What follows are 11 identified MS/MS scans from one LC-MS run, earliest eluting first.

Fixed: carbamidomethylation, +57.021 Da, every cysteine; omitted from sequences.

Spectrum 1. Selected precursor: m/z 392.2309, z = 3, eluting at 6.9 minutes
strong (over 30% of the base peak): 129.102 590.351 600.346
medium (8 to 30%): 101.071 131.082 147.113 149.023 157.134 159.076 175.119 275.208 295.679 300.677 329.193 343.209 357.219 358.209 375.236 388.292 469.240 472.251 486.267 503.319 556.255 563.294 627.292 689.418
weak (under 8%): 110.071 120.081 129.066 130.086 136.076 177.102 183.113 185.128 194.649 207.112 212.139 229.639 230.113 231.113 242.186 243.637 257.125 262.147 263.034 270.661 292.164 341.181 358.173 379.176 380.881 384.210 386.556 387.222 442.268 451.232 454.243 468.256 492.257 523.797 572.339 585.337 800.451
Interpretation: KTGAQVSDIKK, 0.99
Calculated monoisotopic mass: 1173.6717 Da; Bond coverage: 8 of 10; Stretches of unproven order: T2-A4
Annotation:
| m/z | ion |
|---|---|
| 101.071 | immonium Q |
| 129.102 | y1-H2O+ |
| 130.086 | y1-NH3+ |
| 147.113 | y1+ |
| 194.649 | y3++ |
| 212.139 | b2-H2O+ |
| 230.113 | int TGA |
| 243.637 | b5++ |
| 257.125 | int GAQ |
| 275.208 | y2+ |
| 295.679 | y5++ |
| 341.181 | b4-NH3+ |
| 358.173 | int TGAQ |
| 358.209 | b4+ |
| 386.556 | parent-NH3+++ |
| 388.292 | y3+ |
| 468.256 | b5-H2O+ |
| 469.240 | b5-NH3+ |
| 486.267 | b5+ |
| 503.319 | y4+ |
| 523.797 | y10++ |
| 572.339 | y5-H2O+ |
| 585.337 | b6+ |
| 590.351 | y5+ |
| 689.418 | y6+ |
| 800.451 | y7-NH3+ |

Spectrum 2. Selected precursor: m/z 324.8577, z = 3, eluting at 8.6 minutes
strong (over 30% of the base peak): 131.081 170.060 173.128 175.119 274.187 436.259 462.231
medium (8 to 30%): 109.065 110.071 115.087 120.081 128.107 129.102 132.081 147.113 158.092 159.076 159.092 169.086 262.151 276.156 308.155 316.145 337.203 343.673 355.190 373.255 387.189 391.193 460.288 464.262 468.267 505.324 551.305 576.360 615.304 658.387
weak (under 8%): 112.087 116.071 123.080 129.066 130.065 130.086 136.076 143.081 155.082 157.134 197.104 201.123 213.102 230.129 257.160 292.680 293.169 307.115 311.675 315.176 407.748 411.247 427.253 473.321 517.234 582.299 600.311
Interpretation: TGRPTSVVR, 0.99
Calculated monoisotopic mass: 971.5512 Da; Bond coverage: 7 of 8; Stretches of unproven order: P4-T5
Annotation:
| m/z | ion |
|---|---|
| 112.087 | immonium R-NH3 |
| 131.081 | a2+ |
| 158.092 | b3++ |
| 159.076 | b2+ |
| 175.119 | y1+ |
| 257.160 | y2-NH3+ |
| 274.187 | y2+ |
| 315.176 | b3+ |
| 373.255 | y3+ |
| 407.748 | y7++ |
| 427.253 | y8-H2O++ |
| 436.259 | y8++ |
| 460.288 | y4+ |
| 582.299 | b6-H2O+ |
| 600.311 | b6+ |
| 658.387 | y6+ |

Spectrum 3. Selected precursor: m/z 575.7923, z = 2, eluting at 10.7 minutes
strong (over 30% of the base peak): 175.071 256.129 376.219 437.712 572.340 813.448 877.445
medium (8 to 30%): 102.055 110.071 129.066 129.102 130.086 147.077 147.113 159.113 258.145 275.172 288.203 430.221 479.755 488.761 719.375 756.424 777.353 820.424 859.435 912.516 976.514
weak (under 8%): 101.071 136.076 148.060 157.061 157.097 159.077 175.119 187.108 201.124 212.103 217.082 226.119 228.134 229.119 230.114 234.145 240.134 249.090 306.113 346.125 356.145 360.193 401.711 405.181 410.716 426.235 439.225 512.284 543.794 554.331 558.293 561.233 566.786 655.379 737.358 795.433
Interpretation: SSVGTM[Oxidation]PVTQK, 0.99
Calculated monoisotopic mass: 1149.5700 Da; Bond coverage: 8 of 10; Stretches of unproven order: P7-V8
Annotation:
| m/z | ion |
|---|---|
| 101.071 | immonium Q |
| 129.102 | y1-H2O+ |
| 130.086 | y1-NH3+ |
| 147.077 | a2+ |
| 147.113 | y1+ |
| 157.061 | b2-H2O+ |
| 157.097 | int VG |
| 159.077 | int GT |
| 159.113 | int SV-CO |
| 175.071 | b2+ |
| 187.108 | int SV |
| 201.124 | int VT |
| 212.103 | int TQ-H2O |
| 230.114 | int TQ |
| 249.090 | int TM[Oxidation] |
| 256.129 | b3-H2O+ |
| 258.145 | y2-NH3+ |
| 275.172 | y2+ |
| 306.113 | int GTM[Oxidation] |
| 360.193 | y6++ |
| 376.219 | y3+ |
| 401.711 | y7-H2O++ |
| 405.181 | int VGTM[Oxidation] |
| 410.716 | y7++ |
| 426.235 | int PVTQ |
| 430.221 | y8-H2O++ |
| 439.225 | y8++ |
| 479.755 | y9-H2O++ |
| 488.761 | y9++ |
| 543.794 | parent-CH4SO++ |
| 554.331 | y5-H2O+ |
| 561.233 | b6-H2O+ |
| 566.786 | parent-H2O++ |
| 572.340 | y5+ |
| 655.379 | y6-CH4SO+ |
| 719.375 | y6+ |
| 756.424 | y7-CH4SO+ |
| 813.448 | y8-CH4SO+ |
| 820.424 | y7+ |
| 859.435 | y8-H2O+ |
| 877.445 | y8+ |
| 912.516 | y9-CH4SO+ |
| 976.514 | y9+ |

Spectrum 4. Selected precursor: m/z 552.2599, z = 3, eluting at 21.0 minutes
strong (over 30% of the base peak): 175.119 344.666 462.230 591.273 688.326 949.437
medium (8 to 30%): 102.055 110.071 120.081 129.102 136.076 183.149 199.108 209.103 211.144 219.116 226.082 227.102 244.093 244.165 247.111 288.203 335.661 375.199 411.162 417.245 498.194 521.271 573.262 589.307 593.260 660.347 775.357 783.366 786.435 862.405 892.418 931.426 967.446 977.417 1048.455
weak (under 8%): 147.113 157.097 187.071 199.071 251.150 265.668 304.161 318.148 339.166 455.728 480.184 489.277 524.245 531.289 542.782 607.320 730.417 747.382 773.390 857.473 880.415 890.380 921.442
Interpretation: ENLIHASDSPESAER, 0.99
Calculated monoisotopic mass: 1653.7594 Da; Bond coverage: 12 of 14; Stretches of unproven order: E1-N2
Annotation:
| m/z | ion |
|---|---|
| 102.055 | a1+ |
| 110.071 | immonium H |
| 175.119 | y1+ |
| 199.108 | int PE-CO |
| 209.103 | int HA |
| 226.082 | b2-H2O+ |
| 227.102 | int PE |
| 244.093 | b2+ |
| 251.150 | int IH |
| 304.161 | y2+ |
| 335.661 | y6-H2O++ |
| 339.166 | b3-H2O+ |
| 344.666 | y6++ |
| 375.199 | y3+ |
| 411.162 | int HASD |
| 462.230 | y4+ |
| 524.245 | b10-NH3++ |
| 573.262 | y5-H2O+ |
| 589.307 | b5-H2O+ |
| 591.273 | y5+ |
| 593.260 | y11++ |
| 607.320 | b5+ |
| 660.347 | b6-H2O+ |
| 688.326 | y6+ |
| 747.382 | b7-H2O+ |
| 775.357 | y7+ |
| 862.405 | b8-H2O+ |
| 880.415 | b8+ |
| 890.380 | y8+ |
| 949.437 | b9-H2O+ |
| 967.446 | b9+ |
| 977.417 | y9+ |
| 1048.455 | y10+ |

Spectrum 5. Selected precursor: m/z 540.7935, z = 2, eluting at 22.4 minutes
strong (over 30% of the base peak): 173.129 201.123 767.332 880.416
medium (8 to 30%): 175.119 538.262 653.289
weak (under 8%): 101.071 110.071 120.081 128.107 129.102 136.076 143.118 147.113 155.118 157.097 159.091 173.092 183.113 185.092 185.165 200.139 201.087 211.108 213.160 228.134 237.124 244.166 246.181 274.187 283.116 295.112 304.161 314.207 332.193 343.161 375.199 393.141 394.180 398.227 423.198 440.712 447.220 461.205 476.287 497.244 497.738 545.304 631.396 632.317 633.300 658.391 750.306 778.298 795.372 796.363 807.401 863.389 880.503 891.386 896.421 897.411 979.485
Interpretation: VGEHLGVDVR, 0.90
Calculated monoisotopic mass: 1079.5724 Da; Bond coverage: 6 of 9; Stretches of unproven order: V1-G2, G6-D8
Annotation:
| m/z | ion |
|---|---|
| 110.071 | immonium H |
| 129.102 | a2+ |
| 157.097 | b2+ |
| 175.119 | y1+ |
| 274.187 | y2+ |
| 398.227 | y7++ |
| 423.198 | b4+ |
| 545.304 | y5+ |
| 658.391 | y6+ |
| 807.401 | b8+ |

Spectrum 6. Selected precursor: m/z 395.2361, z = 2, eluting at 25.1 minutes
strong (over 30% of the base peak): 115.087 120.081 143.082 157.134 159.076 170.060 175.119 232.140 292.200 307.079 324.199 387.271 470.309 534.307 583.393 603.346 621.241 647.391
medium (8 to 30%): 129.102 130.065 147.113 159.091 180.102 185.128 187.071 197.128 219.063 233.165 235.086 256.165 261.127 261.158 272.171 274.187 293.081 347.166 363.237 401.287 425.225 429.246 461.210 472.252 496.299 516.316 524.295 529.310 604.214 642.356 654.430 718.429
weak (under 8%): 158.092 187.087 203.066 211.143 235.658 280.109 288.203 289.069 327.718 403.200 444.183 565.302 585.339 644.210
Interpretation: AALM[Oxidation]IVR, 0.98
Calculated monoisotopic mass: 788.4578 Da; Bond coverage: 6 of 6; Stretches of unproven order: none
Annotation:
| m/z | ion |
|---|---|
| 115.087 | a2+ |
| 143.082 | b2+ |
| 158.092 | y1-NH3+ |
| 175.119 | y1+ |
| 256.165 | b3+ |
| 274.187 | y2+ |
| 292.200 | y5-CH4SO++ |
| 324.199 | y5++ |
| 363.237 | parent-CH4SO++ |
| 387.271 | y3+ |
| 403.200 | b4+ |
| 470.309 | y4-CH4SO+ |
| 534.307 | y4+ |
| 583.393 | y5-CH4SO+ |
| 647.391 | y5+ |
| 654.430 | y6-CH4SO+ |
| 718.429 | y6+ |

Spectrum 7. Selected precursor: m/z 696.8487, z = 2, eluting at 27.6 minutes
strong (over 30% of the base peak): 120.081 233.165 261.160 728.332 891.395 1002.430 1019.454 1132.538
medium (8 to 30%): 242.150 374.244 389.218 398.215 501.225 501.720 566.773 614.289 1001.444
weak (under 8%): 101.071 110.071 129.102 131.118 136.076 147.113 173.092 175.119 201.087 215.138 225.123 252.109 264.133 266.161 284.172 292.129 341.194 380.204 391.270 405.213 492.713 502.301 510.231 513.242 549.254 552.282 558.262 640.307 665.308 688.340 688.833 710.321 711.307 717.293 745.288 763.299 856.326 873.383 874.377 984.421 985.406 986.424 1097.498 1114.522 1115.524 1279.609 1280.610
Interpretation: IFIQYNTDGGHK, 0.99
Calculated monoisotopic mass: 1391.6834 Da; Bond coverage: 11 of 11; Stretches of unproven order: none
Annotation:
| m/z | ion |
|---|---|
| 101.071 | immonium Q |
| 110.071 | immonium H |
| 120.081 | immonium F |
| 129.102 | y1-H2O+ |
| 136.076 | immonium Y |
| 147.113 | y1+ |
| 233.165 | a2+ |
| 242.150 | int IQ |
| 252.109 | int GGH |
| 261.160 | b2+ |
| 264.133 | int QY-CO |
| 266.161 | y2-H2O+ |
| 284.172 | y2+ |
| 292.129 | int QY |
| 341.194 | y3+ |
| 374.244 | b3+ |
| 380.204 | y4-H2O+ |
| 389.218 | int FIQ |
| 398.215 | y4+ |
| 405.213 | int IQY |
| 501.225 | y9-H2O++ |
| 501.720 | y9-NH3++ |
| 502.301 | b4+ |
| 510.231 | y9++ |
| 513.242 | y5+ |
| 552.282 | int FIQY |
| 558.262 | y10-NH3++ |
| 566.773 | y10++ |
| 614.289 | y6+ |
| 640.307 | y11++ |
| 688.340 | parent-NH3++ |
| 710.321 | y7-H2O+ |
| 711.307 | y7-NH3+ |
| 728.332 | y7+ |
| 873.383 | y8-H2O+ |
| 874.377 | y8-NH3+ |
| 891.395 | y8+ |
| 1001.444 | y9-H2O+ |
| 1002.430 | y9-NH3+ |
| 1019.454 | y9+ |
| 1114.522 | y10-H2O+ |
| 1115.524 | y10-H2O+ iso1 |
| 1132.538 | y10+ |
| 1279.609 | y11+ |
| 1280.610 | y11+ iso1 |

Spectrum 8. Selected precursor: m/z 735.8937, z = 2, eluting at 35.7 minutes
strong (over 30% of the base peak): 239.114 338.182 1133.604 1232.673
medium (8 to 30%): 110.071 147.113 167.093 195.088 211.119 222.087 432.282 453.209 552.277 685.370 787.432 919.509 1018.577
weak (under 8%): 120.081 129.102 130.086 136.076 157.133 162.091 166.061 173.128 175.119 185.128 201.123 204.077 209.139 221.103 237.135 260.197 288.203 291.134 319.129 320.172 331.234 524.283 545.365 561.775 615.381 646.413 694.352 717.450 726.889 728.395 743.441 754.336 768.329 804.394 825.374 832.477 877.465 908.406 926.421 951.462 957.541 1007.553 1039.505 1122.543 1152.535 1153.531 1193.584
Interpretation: THVDVSDATLTALK, 0.99
Calculated monoisotopic mass: 1469.7726 Da; Bond coverage: 13 of 13; Stretches of unproven order: none
Annotation:
| m/z | ion |
|---|---|
| 110.071 | immonium H |
| 129.102 | y1-H2O+ |
| 130.086 | y1-NH3+ |
| 147.113 | y1+ |
| 157.133 | int AL-CO |
| 185.128 | int AL |
| 209.139 | int HV-CO |
| 211.119 | a2+ |
| 221.103 | b2-H2O+ |
| 237.135 | int HV |
| 239.114 | b2+ |
| 260.197 | y2+ |
| 320.172 | b3-H2O+ |
| 331.234 | y3+ |
| 338.182 | b3+ |
| 432.282 | y4+ |
| 453.209 | b4+ |
| 524.283 | a5+ |
| 545.365 | y5+ |
| 552.277 | b5+ |
| 561.775 | b11-H2O++ |
| 646.413 | y6+ |
| 685.370 | y13++ |
| 717.450 | y7+ |
| 726.889 | parent-H2O++ |
| 754.336 | b7+ |
| 825.374 | b8+ |
| 832.477 | y8+ |
| 908.406 | b9-H2O+ |
| 919.509 | y9+ |
| 926.421 | b9+ |
| 1018.577 | y10+ |
| 1039.505 | b10+ |
| 1122.543 | b11-H2O+ |
| 1133.604 | y11+ |
| 1193.584 | b12-H2O+ |
| 1232.673 | y12+ |

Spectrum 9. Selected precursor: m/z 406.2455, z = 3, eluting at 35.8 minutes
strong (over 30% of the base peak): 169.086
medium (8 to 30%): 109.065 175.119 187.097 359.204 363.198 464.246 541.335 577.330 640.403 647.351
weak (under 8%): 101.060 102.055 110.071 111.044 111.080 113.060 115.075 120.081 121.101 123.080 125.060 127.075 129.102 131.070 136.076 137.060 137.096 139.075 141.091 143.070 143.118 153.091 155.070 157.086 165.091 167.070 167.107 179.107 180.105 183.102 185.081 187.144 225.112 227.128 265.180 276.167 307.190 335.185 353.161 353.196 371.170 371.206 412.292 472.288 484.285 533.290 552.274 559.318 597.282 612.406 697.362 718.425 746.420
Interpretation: KLGIEVLTSTR, 0.99
Calculated monoisotopic mass: 1215.7187 Da; Bond coverage: 7 of 10; Stretches of unproven order: K1-I4
Annotation:
| m/z | ion |
|---|---|
| 102.055 | immonium E |
| 175.119 | y1+ |
| 276.167 | y2+ |
| 363.198 | y3+ |
| 412.292 | b4+ |
| 464.246 | y4+ |
| 541.335 | b5+ |
| 559.318 | y5-H2O+ |
| 577.330 | y5+ |
| 612.406 | a6+ |
| 640.403 | b6+ |
Probable second peptide in the scan: VRLDYVIPSR [z=3] - y3+ 359.204, y4+ 472.288, b4+ 484.285, b5+ 647.351, b6+ 746.420

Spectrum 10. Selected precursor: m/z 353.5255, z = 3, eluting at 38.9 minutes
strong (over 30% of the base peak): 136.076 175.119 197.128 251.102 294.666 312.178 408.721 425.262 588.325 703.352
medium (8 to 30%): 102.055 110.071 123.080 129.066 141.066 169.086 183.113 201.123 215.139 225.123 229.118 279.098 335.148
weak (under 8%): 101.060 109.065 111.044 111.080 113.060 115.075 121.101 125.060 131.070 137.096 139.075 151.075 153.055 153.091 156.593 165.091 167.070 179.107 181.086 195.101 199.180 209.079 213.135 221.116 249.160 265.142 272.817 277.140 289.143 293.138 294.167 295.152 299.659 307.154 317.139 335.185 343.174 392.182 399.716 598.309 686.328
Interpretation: ELLDYLHR, 0.99
Calculated monoisotopic mass: 1057.5556 Da; Bond coverage: 6 of 7; Stretches of unproven order: E1-L2
Annotation:
| m/z | ion |
|---|---|
| 102.055 | a1+ |
| 110.071 | immonium H |
| 136.076 | immonium Y |
| 156.593 | y2++ |
| 175.119 | y1+ |
| 201.123 | int LD-CO |
| 213.135 | y3++ |
| 215.139 | a2+ |
| 225.123 | b2-H2O+ |
| 229.118 | int LD |
| 251.102 | int DY-CO |
| 272.817 | y6+++ |
| 279.098 | int DY |
| 294.167 | y2-H2O+ |
| 294.666 | y4++ |
| 295.152 | y2-NH3+ |
| 312.178 | y2+ |
| 343.174 | y5-H2O++ |
| 392.182 | int LDY |
| 399.716 | y6-H2O++ |
| 408.721 | y6++ |
| 425.262 | y3+ |
| 588.325 | y4+ |
| 686.328 | y5-NH3+ |
| 703.352 | y5+ |

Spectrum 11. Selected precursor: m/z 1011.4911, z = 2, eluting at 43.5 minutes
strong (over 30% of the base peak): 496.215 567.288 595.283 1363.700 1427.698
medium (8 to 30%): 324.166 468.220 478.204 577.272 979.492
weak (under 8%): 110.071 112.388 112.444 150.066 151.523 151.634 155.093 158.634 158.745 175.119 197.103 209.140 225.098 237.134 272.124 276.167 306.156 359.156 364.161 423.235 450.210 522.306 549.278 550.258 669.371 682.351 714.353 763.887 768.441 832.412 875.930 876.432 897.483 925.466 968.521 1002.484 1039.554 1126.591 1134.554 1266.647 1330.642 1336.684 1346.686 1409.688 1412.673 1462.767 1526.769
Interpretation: GDVSHVPGM[Oxidation]SAAEVFVFTR, 0.99
Calculated monoisotopic mass: 2020.9677 Da; Bond coverage: 16 of 18; Stretches of unproven order: G1-D2, G8-M9
Annotation:
| m/z | ion |
|---|---|
| 110.071 | immonium H |
| 175.119 | y1+ |
| 197.103 | int SH-CO |
| 209.140 | int HV-CO |
| 225.098 | int SH |
| 237.134 | int HV |
| 272.124 | b3+ |
| 276.167 | y2+ |
| 306.156 | int VSH-H2O |
| 324.166 | int VSH |
| 359.156 | b4+ |
| 423.235 | y3+ |
| 468.220 | a5+ |
| 478.204 | b5-H2O+ |
| 496.215 | b5+ |
| 522.306 | y4+ |
| 567.288 | a6+ |
| 577.272 | b6-H2O+ |
| 595.283 | b6+ |
| 669.371 | y5+ |
| 682.351 | y13-CH4SO++ |
| 714.353 | y13++ |
| 763.887 | y14++ |
| 768.441 | y6+ |
| 832.412 | y15++ |
| 875.930 | y16++ |
| 876.432 | y16++ iso1 |
| 897.483 | y7+ |
| 925.466 | y17++ |
| 968.521 | y8+ |
| 979.492 | parent-CH4SO++ |
| 1002.484 | parent-H2O++ |
| 1039.554 | y9+ |
| 1126.591 | y10+ |
| 1266.647 | y12-CH4SO+ |
| 1330.642 | y12+ |
| 1363.700 | y13-CH4SO+ |
| 1409.688 | y13-H2O+ |
| 1427.698 | y13+ |
| 1462.767 | y14-CH4SO+ |
| 1526.769 | y14+ |

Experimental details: Digestion: trypsin. For these measurements the instrument was Orbitrap Exploris 480 and fragmentation was done by HCD.